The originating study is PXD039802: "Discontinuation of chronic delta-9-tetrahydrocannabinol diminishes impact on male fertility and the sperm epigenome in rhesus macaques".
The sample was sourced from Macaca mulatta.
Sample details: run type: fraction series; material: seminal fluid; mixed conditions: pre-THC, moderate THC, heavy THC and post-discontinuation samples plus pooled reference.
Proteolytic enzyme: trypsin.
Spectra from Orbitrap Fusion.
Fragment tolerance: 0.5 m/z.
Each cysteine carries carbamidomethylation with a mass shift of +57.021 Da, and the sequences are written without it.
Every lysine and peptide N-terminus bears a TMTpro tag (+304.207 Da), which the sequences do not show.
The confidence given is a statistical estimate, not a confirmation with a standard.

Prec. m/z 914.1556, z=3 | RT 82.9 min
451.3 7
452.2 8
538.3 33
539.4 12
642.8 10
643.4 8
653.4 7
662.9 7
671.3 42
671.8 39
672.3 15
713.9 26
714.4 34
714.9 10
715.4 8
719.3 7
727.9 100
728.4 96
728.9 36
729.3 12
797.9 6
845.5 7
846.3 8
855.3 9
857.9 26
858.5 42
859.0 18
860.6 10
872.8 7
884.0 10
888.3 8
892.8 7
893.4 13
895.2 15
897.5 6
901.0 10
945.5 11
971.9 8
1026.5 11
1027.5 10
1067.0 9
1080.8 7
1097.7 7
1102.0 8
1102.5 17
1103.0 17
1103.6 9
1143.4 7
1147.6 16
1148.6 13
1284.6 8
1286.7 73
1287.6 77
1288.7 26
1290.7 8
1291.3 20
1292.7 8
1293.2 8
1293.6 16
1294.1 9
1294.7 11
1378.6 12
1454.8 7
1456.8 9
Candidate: AVNQEVSDHGLPYLPYDSK (prob. 99%)
Formula: C111[13C]14H192N26[15N]4O38; Theoretical neutral mass: 2739.4365 Da; Precursor mass error: +3.1 ppm; Share of listed intensity explained: 36%; Cleavages seen: 10 of 18; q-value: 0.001; Specificity: one end was not made by the enzyme; Order not shown by the fragments: A1-V6, P12-Y13, L14-Y16
Labelled peaks:
451.3 7 y(1)
452.2 8 ?
538.3 33 y(2)
539.4 12 y(2) isotope
642.8 10 b(9) 2+
643.4 8 ?
653.4 7 y(3)
662.9 7 ?
671.3 42 b(10) 2+
671.8 39 ?
672.3 15 ?
713.9 26 ?
714.4 34 ?
714.9 10 ?
715.4 8 ?
719.3 7 ?
727.9 100 b(11) 2+
728.4 96 ?
728.9 36 ?
729.3 12 ?
797.9 6 y(11) 2+
845.5 7 ?
846.3 8 ?
855.3 9 y(12) 2+
857.9 26 b(13) 2+
858.5 42 ?
859.0 18 ?
860.6 10 ?
872.8 7 ?
884.0 10 ?
888.3 8 ?
892.8 7 ?
893.4 13 ?
895.2 15 ?
897.5 6 ?
901.0 10 ?
945.5 11 b(6)
971.9 8 ?
1026.5 11 y(6)
1027.5 10 ?
1067.0 9 ?
1080.8 7 ?
1097.7 7 ?
1102.0 8 ?
1102.5 17 b(17) 2+
1103.0 17 ?
1103.6 9 ?
1143.4 7 ?
1147.6 16 b(8)
1148.6 13 b(8) isotope
1284.6 8 b(9)
1286.7 73 y(8)
1287.6 77 ?
1288.7 26 ?
1290.7 8 ?
1291.3 20 ?
1292.7 8 ?
1293.2 8 ?
1293.6 16 ?
1294.1 9 ?
1294.7 11 ?
1378.6 12 ?
1454.8 7 b(11)
1456.8 9 y(10)